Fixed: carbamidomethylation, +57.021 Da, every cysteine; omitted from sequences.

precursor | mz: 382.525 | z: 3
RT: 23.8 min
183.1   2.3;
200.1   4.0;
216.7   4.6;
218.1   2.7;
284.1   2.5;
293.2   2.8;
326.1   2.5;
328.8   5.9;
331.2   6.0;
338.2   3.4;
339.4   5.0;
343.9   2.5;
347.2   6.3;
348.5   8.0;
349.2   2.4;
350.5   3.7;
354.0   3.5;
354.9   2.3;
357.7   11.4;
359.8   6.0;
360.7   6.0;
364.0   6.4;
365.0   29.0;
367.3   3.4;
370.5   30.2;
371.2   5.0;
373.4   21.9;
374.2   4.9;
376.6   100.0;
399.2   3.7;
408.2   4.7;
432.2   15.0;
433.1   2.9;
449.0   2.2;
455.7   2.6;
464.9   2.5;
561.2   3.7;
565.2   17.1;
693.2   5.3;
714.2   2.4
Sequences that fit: {"WHSSSETIAK": "55%", "something else": "45%"}
Fragment matches: y2-H2O (200.1) | y2 (218.1) | b5++ (293.2) | y3 (331.2) | b6-H2O++ (348.5) | b6++ (357.7) | prec-H2O+++ (376.6) | b7++ (408.2) | y4 (432.2) | y4 isotope (433.1) | y5 (561.2) | b6 (714.2)

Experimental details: The specimen is from Escherichia coli. Protein digestion was performed with trypsin. Method used for fragmentation: CID. Fragments were measured at unit resolution, so match them within 0.5 m/z.